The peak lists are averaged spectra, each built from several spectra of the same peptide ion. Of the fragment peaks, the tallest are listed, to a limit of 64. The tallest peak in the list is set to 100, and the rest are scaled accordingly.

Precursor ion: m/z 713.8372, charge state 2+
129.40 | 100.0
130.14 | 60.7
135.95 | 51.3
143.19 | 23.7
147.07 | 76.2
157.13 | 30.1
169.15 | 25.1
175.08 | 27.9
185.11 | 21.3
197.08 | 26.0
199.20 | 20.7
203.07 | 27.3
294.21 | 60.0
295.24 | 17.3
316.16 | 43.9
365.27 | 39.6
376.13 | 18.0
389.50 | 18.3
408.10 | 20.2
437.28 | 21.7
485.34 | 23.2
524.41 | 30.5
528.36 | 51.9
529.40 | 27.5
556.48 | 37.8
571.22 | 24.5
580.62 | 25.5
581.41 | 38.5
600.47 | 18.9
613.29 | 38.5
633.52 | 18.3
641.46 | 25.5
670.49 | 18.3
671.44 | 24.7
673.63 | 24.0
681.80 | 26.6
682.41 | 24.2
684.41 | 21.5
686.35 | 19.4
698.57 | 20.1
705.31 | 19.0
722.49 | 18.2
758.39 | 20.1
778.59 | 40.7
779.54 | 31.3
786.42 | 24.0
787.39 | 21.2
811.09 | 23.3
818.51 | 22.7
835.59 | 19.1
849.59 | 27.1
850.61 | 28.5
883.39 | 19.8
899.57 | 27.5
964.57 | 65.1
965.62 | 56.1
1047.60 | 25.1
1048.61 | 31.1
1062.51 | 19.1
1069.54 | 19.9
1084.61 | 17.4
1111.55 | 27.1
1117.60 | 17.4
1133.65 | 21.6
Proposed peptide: SDLM[Oxidation]DAHLYAFK (99%)
Modified residues: oxidation on M4
Calculated mass: 1425.6599 Da
Matched intensity: 45%
Residues the ladder does not order: none
Explained peaks:
129.40 | 100.0 ?
130.14 | 60.7 y1-17
135.95 | 51.3 imm(Y)
143.19 | 23.7 ?
147.07 | 76.2 y1
157.13 | 30.1 ?
169.15 | 25.1 ?
175.08 | 27.9 a2
185.11 | 21.3 b2-18
197.08 | 26.0 ?
199.20 | 20.7 ?
203.07 | 27.3 b2
294.21 | 60.0 y2
295.24 | 17.3 ?
316.16 | 43.9 b3
365.27 | 39.6 y3
376.13 | 18.0 ?
389.50 | 18.3 ?
408.10 | 20.2 ?
437.28 | 21.7 ?
485.34 | 23.2 ?
524.41 | 30.5 ?
528.36 | 51.9 y4
529.40 | 27.5 ?
556.48 | 37.8 y9^2
571.22 | 24.5 ?
580.62 | 25.5 ?
581.41 | 38.5 ?
600.47 | 18.9 ?
613.29 | 38.5 y10^2
633.52 | 18.3 ?
641.46 | 25.5 y5
670.49 | 18.3 y11^2
671.44 | 24.7 ?
673.63 | 24.0 ?
681.80 | 26.6 ?
682.41 | 24.2 ?
684.41 | 21.5 ?
686.35 | 19.4 ?
698.57 | 20.1 ?
705.31 | 19.0 ?
722.49 | 18.2 ?
758.39 | 20.1 a7
778.59 | 40.7 y6
779.54 | 31.3 ?
786.42 | 24.0 b7
787.39 | 21.2 ?
811.09 | 23.3 ?
818.51 | 22.7 ?
835.59 | 19.1 ?
849.59 | 27.1 y7
850.61 | 28.5 ?
883.39 | 19.8 ?
899.57 | 27.5 b8
964.57 | 65.1 y8
965.62 | 56.1 ?
1047.60 | 25.1 ?
1048.61 | 31.1 ?
1062.51 | 19.1 b9
1069.54 | 19.9 ?
1084.61 | 17.4 ?
1111.55 | 27.1 y9
1117.60 | 17.4 ?
1133.65 | 21.6 b10

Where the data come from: Organism of origin: Zea mays. Fragmentation: HCD. The fragment scans are low resolution (about ±0.5 m/z).